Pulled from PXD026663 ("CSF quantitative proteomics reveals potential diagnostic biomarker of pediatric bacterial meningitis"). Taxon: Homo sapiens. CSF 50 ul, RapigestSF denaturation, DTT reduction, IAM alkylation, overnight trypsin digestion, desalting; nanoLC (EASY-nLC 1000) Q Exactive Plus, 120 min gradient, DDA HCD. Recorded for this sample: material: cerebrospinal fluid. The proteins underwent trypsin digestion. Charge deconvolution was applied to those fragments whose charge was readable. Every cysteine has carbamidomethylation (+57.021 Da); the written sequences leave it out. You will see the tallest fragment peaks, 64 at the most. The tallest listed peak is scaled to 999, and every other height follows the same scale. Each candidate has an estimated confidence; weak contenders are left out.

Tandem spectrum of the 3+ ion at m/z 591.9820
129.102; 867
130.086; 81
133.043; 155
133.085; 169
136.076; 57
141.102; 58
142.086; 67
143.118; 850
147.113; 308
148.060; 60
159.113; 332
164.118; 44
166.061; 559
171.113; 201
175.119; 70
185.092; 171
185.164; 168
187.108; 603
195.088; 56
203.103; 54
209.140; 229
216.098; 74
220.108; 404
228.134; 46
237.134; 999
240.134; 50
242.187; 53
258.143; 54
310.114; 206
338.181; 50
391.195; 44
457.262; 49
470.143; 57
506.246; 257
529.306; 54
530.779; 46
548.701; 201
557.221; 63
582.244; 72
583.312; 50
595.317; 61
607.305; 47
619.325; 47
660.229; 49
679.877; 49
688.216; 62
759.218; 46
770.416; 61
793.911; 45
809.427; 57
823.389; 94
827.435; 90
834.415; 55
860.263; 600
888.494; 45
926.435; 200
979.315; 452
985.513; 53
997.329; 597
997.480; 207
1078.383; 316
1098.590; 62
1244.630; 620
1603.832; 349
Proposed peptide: GLTTRPGSGLTNIKTEE - strong, 90%
Modifications: none | Elemental formula: C74H128N22O28 | Matched intensity: 17% | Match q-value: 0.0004 | Taxon: Homo sapiens | Cleavage: one end was not made by the enzyme | Order not shown by the fragments: G1-L2, T3-R5, P6-S8, T11-N12, K14-E16
Interpreted peaks:
129.102; 867 = unassigned
130.086; 81 = unassigned
133.043; 155 = unassigned
133.085; 169 = unassigned
136.076; 57 = unassigned
141.102; 58 = unassigned
142.086; 67 = unassigned
143.118; 850 = a2
147.113; 308 = unassigned
148.060; 60 = y1
159.113; 332 = unassigned
164.118; 44 = unassigned
166.061; 559 = unassigned
171.113; 201 = b2
175.119; 70 = unassigned
185.092; 171 = unassigned
185.164; 168 = unassigned
187.108; 603 = unassigned
195.088; 56 = unassigned
203.103; 54 = unassigned
209.140; 229 = unassigned
216.098; 74 = unassigned
220.108; 404 = unassigned
228.134; 46 = unassigned
237.134; 999 = unassigned
240.134; 50 = unassigned
242.187; 53 = unassigned
258.143; 54 = unassigned
310.114; 206 = unassigned
338.181; 50 = unassigned
391.195; 44 = unassigned
457.262; 49 = unassigned
470.143; 57 = unassigned
506.246; 257 = y4
529.306; 54 = b5
530.779; 46 = unassigned
548.701; 201 = unassigned
557.221; 63 = unassigned
582.244; 72 = unassigned
583.312; 50 = unassigned
595.317; 61 = unassigned
607.305; 47 = unassigned
619.325; 47 = y5
660.229; 49 = unassigned
679.877; 49 = unassigned
688.216; 62 = unassigned
759.218; 46 = unassigned
770.416; 61 = b8
793.911; 45 = y15-NH3^2
809.427; 57 = b9-H2O
823.389; 94 = unassigned
827.435; 90 = b9
834.415; 55 = y7
860.263; 600 = unassigned
888.494; 45 = unassigned
926.435; 200 = unassigned
979.315; 452 = unassigned
985.513; 53 = unassigned
997.329; 597 = unassigned
997.480; 207 = unassigned
1078.383; 316 = unassigned
1098.590; 62 = unassigned
1244.630; 620 = unassigned
1603.832; 349 = y15